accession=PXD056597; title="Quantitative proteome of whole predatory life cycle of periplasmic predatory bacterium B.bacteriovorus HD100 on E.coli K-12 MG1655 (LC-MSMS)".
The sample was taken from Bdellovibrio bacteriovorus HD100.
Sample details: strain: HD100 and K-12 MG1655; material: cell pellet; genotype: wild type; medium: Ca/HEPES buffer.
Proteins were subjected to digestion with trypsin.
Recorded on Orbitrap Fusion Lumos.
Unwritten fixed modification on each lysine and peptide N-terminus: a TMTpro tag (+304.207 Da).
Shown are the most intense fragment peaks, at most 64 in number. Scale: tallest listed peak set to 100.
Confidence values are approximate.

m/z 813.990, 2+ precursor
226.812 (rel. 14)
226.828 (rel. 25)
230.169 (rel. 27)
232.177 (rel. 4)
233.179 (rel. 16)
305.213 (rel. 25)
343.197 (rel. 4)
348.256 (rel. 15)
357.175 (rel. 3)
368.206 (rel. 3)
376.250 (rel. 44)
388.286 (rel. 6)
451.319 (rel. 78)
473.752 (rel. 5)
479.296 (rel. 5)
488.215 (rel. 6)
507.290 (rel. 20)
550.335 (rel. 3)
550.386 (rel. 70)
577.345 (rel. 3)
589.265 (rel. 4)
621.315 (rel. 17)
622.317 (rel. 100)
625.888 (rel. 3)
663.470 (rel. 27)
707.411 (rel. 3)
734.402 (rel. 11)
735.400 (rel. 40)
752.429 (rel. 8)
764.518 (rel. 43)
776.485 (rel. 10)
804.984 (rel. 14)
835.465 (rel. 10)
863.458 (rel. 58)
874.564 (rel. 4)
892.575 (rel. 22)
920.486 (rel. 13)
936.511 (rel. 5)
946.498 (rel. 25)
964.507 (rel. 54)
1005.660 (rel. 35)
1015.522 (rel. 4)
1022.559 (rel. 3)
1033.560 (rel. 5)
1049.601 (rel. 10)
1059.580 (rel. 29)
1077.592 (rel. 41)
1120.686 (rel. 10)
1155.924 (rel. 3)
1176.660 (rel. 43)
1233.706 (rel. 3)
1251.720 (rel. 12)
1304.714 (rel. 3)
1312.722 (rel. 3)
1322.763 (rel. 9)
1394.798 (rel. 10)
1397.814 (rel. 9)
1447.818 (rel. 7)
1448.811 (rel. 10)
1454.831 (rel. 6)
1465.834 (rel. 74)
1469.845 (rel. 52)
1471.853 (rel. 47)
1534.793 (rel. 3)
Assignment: AMDLQTIVK
Certainty: near certain, 99%
Also possible: none
Monoisotopic mass: 1625.9672 Da; Bonds covered: 8 of 8; Residues the ladder does not order: none
Peak identities: 305.213 -> cleaved tag, 343.197 -> int LQT, 348.256 -> a1, 357.175 -> int DLQ, 376.250 -> b1, 451.319 -> y1, 479.296 -> a2, 488.215 -> int MDLQ, 507.290 -> b2, 550.386 -> y2, 622.317 -> b3, 663.470 -> y3, 707.411 -> a4, 735.400 -> b4, 764.518 -> y4, 804.984 -> prec-H2O^2, 835.465 -> a5, 863.458 -> b5, 874.564 -> y5-H2O, 892.575 -> y5, 936.511 -> a6, 946.498 -> b6-H2O, 964.507 -> b6, 1005.660 -> y6, 1049.601 -> a7, 1059.580 -> b7-H2O, 1077.592 -> b7, 1120.686 -> y7, 1176.660 -> b8, 1233.706 -> y8-H2O, 1251.720 -> y8